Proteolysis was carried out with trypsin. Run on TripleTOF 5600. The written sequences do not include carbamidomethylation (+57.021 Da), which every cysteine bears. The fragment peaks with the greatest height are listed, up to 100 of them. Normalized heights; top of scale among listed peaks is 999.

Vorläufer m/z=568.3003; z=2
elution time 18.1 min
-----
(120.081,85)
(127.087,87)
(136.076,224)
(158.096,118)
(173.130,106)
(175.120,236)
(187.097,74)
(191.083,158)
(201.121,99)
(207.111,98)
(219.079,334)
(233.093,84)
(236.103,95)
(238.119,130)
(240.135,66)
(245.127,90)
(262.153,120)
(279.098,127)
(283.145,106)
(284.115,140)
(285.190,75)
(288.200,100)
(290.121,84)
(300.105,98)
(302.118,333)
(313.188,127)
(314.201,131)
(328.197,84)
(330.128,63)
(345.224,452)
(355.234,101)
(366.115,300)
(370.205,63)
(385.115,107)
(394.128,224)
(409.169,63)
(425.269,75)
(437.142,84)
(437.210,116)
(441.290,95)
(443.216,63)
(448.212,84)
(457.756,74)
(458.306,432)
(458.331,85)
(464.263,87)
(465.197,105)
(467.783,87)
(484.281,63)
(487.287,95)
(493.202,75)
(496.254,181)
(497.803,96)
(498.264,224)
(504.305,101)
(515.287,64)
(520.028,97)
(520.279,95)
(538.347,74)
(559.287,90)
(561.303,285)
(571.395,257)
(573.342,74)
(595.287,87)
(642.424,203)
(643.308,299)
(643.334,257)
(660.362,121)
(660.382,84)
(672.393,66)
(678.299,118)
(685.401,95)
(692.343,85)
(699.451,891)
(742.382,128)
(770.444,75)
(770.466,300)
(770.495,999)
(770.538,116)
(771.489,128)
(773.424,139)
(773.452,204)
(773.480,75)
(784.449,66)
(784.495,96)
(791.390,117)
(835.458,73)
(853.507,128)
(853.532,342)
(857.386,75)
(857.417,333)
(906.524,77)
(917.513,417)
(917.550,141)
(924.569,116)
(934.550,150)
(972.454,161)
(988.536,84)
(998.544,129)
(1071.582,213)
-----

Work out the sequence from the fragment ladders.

Precursor record: m/z 568.3003 | charge 2+ | neutral mass 1134.586 Da.

Reading the y ions from the C-terminus, with water plus a proton (19.018) as the start:
y1 175.120: +156.102 = R
y2 288.200: +113.080 = L/I
y3 345.224: +57.024 = G
y4 458.306: +113.082 = L/I
y5 571.395: +113.089 = L/I
y6 642.424: +71.029 = A
y7 699.451: +57.027 = G
y8 770.495: +71.044 = A
y9 917.513: +147.018 = M(+15.99)
y10 988.536: +71.023 = A
How far from the last y ion to MH+? 147.06 = M(+15.99)

From the N-terminus, the b series, with one proton (1.007) as its origin:
b2 219.079: +218.072 = maybe A + M(+15.99), or M + S; order not shown
b3 366.115: +147.036 = M(+15.99)
b4 437.142: +71.027 = A
b 678.299: +241.157 = maybe L/I + Q; order not shown
b 791.390: +113.091 = L/I
Going from the last b ion to the whole peptide (MH+ minus water): 326.19 = unidentified residues

We match the spectrum to M(+15.99)AM(+15.99)AGAIIGLR, calculated mass 1134.589 Da. The ladders do not distinguish L from I.

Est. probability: 99%
Assigned peaks: {"y1": 175.120, "y2": 288.200, "y3": 345.224, "y4": 458.306, "y5": 571.395, "y6": 642.424, "y7": 699.451, "y8": 770.495, "y9": 917.513, "y10": 988.536, "b2": 219.079, "b3": 366.115, "b4": 437.142, "b7": 678.299, "b8": 791.390, "y1-NH3": 158.096, "y3-NH3": 328.197, "y4-NH3": 441.290, "y9-CH4SO": 853.532, "y10-CH4SO": 924.569, "b3-CH4SO": 302.118, "a2": 191.083, "precursor-H2O++": 559.287, "int AM(+15.99)A": 290.121, "int AGAI": 313.188, "int GAII": 355.234, "y8 13C": 771.489}